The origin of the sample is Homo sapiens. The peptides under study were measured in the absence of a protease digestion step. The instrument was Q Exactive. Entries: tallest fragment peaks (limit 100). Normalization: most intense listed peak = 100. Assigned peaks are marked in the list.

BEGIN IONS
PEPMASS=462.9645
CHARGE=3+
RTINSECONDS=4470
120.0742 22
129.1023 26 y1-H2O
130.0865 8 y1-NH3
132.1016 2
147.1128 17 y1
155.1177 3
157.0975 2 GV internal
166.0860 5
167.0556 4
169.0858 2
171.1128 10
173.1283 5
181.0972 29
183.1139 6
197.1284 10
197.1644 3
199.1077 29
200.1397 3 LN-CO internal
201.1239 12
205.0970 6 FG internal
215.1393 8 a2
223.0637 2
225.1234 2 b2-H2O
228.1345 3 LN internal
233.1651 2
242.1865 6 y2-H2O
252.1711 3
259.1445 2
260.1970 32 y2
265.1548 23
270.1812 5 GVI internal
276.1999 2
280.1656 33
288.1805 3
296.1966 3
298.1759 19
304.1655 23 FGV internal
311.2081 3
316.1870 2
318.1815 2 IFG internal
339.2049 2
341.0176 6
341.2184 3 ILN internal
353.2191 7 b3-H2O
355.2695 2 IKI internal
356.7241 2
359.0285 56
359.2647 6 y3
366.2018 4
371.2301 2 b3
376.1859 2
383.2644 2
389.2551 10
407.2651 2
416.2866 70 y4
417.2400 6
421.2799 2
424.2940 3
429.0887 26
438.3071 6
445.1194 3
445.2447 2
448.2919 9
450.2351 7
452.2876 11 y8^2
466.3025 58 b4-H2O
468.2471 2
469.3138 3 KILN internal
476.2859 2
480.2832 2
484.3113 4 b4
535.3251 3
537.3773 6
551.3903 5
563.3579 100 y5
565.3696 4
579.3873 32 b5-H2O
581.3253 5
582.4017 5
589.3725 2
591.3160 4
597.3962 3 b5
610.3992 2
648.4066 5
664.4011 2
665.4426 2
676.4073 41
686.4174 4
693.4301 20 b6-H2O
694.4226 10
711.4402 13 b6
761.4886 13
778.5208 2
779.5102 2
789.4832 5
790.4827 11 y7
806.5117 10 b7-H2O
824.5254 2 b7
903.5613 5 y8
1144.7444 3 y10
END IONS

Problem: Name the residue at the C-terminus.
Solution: K, lysine.

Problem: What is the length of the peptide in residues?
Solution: 12 residues.

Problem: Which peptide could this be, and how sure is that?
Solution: EIKILNIFGVIK - 99%

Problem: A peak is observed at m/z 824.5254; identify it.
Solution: The signal at m/z 824.5254 is annotated b7: the first 7 residues (EIKILNI), charge 1+.

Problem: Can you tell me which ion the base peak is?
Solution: Identity of m/z 563.3579: y5 - the last 5 residues (FGVIK), charge 1+.